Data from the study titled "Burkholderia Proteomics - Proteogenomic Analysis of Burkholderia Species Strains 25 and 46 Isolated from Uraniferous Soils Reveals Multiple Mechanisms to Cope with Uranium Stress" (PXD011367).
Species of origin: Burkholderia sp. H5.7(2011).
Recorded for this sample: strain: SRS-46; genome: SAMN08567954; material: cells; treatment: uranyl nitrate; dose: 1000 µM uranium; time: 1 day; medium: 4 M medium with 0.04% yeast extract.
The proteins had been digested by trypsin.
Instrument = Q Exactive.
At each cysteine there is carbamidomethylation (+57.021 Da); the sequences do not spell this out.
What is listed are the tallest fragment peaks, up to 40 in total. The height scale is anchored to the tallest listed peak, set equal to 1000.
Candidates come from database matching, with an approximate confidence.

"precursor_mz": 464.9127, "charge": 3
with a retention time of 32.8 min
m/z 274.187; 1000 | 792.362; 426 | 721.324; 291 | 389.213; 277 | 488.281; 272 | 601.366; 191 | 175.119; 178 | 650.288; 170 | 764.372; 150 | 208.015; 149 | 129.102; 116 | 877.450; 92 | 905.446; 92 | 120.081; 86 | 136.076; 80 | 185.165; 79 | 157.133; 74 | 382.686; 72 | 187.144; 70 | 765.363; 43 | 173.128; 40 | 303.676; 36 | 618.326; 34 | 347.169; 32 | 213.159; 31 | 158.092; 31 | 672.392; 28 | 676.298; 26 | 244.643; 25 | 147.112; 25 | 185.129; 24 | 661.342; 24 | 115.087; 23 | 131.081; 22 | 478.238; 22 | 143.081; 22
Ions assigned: {"175.119": "y1", "274.187": "y2", "389.213": "y3", "488.281": "y4", "244.643": "y4++", "601.366": "y5", "661.342": "y12++", "478.238": "b4", "650.288": "b6", "721.324": "b7", "792.362": "b8", "905.446": "b9", "158.092": "y1-NH3", "131.081": "a2", "764.372": "a8", "877.450": "a9", "115.087": "internal AA-CO", "143.081": "internal AA", "157.133": "internal AL-CO", "185.129": "internal AL", "185.165": "internal LV-CO", "213.159": "internal LV", "136.076": "imm(Y)"}
Rank 1: ASYRGDAALVDVR, confident, 99%
PTMs: none
Chemical formula: C59H97N19O20
Precursor mass error: +0.4 ppm
Intensity explained: 83%
Backbone bonds with an ion: 9 of 12
Precursor neutral mass: 1391.716 Da
Order taken from the database: S2-R4, G5-D6